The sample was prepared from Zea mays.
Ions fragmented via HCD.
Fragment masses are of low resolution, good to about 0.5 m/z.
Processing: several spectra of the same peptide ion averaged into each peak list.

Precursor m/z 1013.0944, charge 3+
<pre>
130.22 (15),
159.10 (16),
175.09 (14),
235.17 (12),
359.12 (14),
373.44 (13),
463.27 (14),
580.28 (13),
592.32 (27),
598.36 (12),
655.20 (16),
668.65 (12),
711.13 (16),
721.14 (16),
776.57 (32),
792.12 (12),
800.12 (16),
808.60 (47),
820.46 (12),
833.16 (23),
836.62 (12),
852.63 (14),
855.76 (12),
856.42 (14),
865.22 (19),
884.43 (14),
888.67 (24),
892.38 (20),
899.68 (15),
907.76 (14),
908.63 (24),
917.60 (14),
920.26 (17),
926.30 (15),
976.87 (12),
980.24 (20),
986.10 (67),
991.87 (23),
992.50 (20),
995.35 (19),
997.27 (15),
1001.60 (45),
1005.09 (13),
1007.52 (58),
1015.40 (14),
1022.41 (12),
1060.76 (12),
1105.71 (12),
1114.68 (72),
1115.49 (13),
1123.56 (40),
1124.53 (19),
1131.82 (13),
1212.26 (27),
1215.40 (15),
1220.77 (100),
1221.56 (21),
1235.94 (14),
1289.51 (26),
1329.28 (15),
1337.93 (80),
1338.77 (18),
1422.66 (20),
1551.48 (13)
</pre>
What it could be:
1) ESM[+15.9949]PHPDERVEYELWTNSNDEC[+57.0215]GAR [firm]
Mods: oxidation on M3 and carbamidomethylation on C22
Intensity explained: 47%
Order not shown by the fragments: E1-M3, P6-D7, E8-Y12, S18-D20, C22-A24
Identified fragments: 175.09 [y1], 463.27 [y4], 592.32 [y5], 908.63 [y8], 1022.41 [y9], 1123.56 [y10], 1422.66 [y12], 776.57 [y13²⁺], 1114.68 [y18²⁺], 1220.77 [y20²⁺], 1289.51 [y21²⁺], 1337.93 [y22²⁺], 892.38 [y22³⁺], 598.36 [b5], 808.60 [b13²⁺], 865.22 [b14²⁺], 580.28 [b5-H2O], 1007.52 [precursor-H2O³⁺], 159.10 [immonium W], 1124.53 [y10 13C]